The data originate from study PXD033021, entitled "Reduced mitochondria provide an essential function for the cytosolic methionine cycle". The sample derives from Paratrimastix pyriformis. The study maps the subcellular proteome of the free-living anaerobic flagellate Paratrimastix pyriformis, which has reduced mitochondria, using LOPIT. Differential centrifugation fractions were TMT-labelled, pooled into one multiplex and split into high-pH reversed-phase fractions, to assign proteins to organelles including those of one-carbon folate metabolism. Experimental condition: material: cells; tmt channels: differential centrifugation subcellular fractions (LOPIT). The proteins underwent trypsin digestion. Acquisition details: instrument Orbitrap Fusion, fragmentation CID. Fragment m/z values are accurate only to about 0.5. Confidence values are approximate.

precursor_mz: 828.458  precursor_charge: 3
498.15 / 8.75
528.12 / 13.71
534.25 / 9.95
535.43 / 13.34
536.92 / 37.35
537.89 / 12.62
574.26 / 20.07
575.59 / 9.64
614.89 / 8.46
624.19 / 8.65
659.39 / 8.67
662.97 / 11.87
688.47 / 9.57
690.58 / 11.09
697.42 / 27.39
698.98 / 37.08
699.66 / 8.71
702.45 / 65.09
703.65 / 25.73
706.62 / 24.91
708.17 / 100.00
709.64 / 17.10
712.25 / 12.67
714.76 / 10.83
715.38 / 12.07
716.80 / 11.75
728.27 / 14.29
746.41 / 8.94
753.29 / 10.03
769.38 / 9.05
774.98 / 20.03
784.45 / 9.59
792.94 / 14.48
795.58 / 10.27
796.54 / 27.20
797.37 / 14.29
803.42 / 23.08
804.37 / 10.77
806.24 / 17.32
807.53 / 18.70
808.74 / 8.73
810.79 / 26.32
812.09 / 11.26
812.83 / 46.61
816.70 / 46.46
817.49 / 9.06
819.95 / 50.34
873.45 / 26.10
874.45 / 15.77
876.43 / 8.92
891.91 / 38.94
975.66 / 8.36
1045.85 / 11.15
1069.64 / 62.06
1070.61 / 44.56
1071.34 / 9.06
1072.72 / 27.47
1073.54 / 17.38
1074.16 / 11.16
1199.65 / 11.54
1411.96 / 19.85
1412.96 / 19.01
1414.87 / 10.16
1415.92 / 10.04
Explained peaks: 534.25 y3+, 536.92 y9++, 574.26 b4+, 624.19 y11++, 659.39 y12++, 662.97 b12++, 698.98 y13-H2O++, 702.45 y5+, 703.65 y5+ M+1, 706.62 b13++, 708.17 y13++, 803.42 y6+, 804.37 y6+ M+1, 806.24 y15++, 873.45 b7+, 891.91 b17++, 975.66 y8+ or b19++, 1069.64 b9+, 1070.61 b9+ M+1, 1072.72 y9+, 1073.54 y9+ M+1, 1411.96 b13+, 1412.96 b13+ M+1, 1414.87 y13+, 1415.92 y13+ M+1
Leading candidate: (+229.16)-AMAAPTTPVPASSPTATPASAK(+229.16) (0.99)
Elemental formula: C103[13C]8H185N25[15N]2O34S | Intensity explained: 53% | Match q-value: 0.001 | Protein match: Nucleolar and coiled-body phosphoprotein 1 (PAPYR_858, A0ABQ8USZ7) | Residues: 53-74 | Protein's organism: Paratrimastix pyriformis | Observed mass: 2482.352 Da | Residues whose order the peaks leave open: A1-A4, P5-T7, P8-V9, P14-A16, P18-A19, S20-K22